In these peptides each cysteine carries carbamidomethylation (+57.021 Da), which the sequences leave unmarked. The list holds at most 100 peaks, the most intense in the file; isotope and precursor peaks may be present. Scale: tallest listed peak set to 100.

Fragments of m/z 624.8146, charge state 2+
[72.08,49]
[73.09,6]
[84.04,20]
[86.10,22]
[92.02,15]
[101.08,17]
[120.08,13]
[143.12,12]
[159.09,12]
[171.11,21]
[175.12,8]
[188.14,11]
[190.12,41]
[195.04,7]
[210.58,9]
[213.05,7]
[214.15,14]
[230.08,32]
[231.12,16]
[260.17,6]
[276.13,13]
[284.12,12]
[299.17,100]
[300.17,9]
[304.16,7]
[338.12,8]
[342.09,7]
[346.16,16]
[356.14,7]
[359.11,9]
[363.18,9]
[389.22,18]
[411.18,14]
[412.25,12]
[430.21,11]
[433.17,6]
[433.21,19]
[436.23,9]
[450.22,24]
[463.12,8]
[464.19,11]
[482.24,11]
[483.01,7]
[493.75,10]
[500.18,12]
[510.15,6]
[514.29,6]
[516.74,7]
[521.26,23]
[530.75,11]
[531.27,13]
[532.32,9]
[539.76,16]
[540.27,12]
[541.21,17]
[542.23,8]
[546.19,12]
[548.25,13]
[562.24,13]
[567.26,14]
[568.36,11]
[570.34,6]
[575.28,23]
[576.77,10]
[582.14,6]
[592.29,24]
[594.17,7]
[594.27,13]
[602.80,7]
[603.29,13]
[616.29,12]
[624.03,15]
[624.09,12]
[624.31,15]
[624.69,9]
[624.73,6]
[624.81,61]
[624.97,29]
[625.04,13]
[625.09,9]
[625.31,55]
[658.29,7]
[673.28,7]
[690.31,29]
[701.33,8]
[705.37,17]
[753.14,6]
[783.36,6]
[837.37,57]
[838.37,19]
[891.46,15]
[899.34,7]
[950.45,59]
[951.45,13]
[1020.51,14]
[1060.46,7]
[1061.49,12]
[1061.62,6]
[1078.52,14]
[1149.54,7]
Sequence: VAQLFQEEER
Match probability: 99%
Modifications: none | Formula: C54H85N15O19 | Calculated mass: 1247.6146 Da | Explained intensity: 43% | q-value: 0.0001 | Source protein: Fe3+-hydroxamate ABC transporter substrate-binding protein (HFX_1529, I3R4S6) | Protein positions: 214-223 | Organism: Haloferax mediterranei
Labelled peaks:
299.17 b_3
624.81 precursor 2+
950.45 y_7
837.37 y_6
72.08 imm. V
690.31 y_5
575.28 y_9 2+
86.10 imm. L/I
171.11 b_2
84.04 imm. E-H2O
838.37 y_6 M+1
433.21 y_3
389.22 internal-QLF
539.76 y_8 2+
1078.52 y_8
120.08 imm. F
951.45 y_7 M+1
562.24 y_4
616.29 precursor-NH3 2+
412.25 b_4
143.12 a_2
1061.49 y_8-NH3
530.75 y_8-H2O 2+
300.17 b_3 M+1
175.12 y_1
1149.54 y_9
673.28 y_5-NH3
304.16 y_2

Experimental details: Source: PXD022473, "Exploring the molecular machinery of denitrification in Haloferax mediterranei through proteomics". Derived from Haloferax mediterranei ATCC 33500. Recorded for this sample: strain: R-4 (ATCC 33500); material: membrane fraction (detergent micelles); genotype: wild type; treatment: anaerobic with 50 mM nitrate (denitrifying); time: 6 days anaerobic incubation; medium: 20% salt water with 0.5% yeast extract; extract: Triton X-100 solubilised membrane proteins; method: reversed-phase peptide LC, positive ESI QTOF, Auto MS/MS. Digestion was done with trypsin. The peptide ions were fragmented by CID.